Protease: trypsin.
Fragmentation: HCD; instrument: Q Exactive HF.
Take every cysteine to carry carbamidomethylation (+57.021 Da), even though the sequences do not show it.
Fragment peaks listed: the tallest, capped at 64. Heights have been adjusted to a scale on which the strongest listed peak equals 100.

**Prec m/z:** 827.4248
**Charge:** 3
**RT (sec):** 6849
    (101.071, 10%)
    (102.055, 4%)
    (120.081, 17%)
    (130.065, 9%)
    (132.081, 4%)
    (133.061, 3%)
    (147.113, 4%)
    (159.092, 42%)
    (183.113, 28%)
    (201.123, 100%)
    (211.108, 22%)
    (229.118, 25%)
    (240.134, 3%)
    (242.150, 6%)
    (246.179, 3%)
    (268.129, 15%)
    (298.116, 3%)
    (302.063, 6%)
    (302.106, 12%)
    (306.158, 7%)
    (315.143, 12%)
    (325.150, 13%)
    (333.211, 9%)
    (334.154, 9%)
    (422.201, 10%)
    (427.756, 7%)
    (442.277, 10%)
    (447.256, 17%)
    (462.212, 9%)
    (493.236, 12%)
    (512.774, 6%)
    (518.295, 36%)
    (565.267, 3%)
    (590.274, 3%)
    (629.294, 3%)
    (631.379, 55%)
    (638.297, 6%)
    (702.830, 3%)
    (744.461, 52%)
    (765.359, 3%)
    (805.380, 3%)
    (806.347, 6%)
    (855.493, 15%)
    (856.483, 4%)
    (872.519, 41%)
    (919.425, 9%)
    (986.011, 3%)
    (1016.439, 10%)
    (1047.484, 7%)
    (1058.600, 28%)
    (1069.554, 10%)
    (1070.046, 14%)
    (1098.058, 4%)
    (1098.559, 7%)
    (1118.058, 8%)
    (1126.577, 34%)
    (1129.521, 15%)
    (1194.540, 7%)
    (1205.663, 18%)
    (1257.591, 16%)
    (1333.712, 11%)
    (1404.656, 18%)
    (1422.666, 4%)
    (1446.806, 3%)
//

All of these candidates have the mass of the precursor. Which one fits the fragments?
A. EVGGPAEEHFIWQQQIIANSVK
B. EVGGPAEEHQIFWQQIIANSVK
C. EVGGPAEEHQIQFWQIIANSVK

C; EVGGPAEEHQIQFWQIIANSVK.

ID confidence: near certain
Annotation: 101.071 immonium Q, 102.055 a1, 120.081 immonium F, 147.113 y1, 159.092 immonium W, 201.123 a2, 211.108 b2-H2O, 229.118 b2, 242.150 int(QI), 246.179 y2, 268.129 b3-H2O, 306.158 int(FW-CO), 315.143 int(WQ), 325.150 b4-H2O, 333.211 y3, 334.154 int(FW), 422.201 b5-H2O, 427.756 y8-H2O++, 447.256 y4, 462.212 int(QFW), 493.236 b6-H2O, 518.295 y5, 565.267 b11-H2O++, 590.274 int(QFWQ), 629.294 b12-H2O++, 631.379 y6, 638.297 b12++, 702.830 b13-H2O++, 744.461 y7, 855.493 y8-NH3, 872.519 y8, 1016.439 b10-H2O, 1058.600 y9, 1069.554 y18++, 1070.046 y18++ isotope, 1098.058 y19++, 1098.559 y19++ isotope, 1118.058 b20++, 1126.577 y20++, 1129.521 b11-H2O, 1205.663 y10, 1257.591 b12-H2O, 1333.712 y11, 1404.656 b13-H2O, 1422.666 b13, 1446.806 y12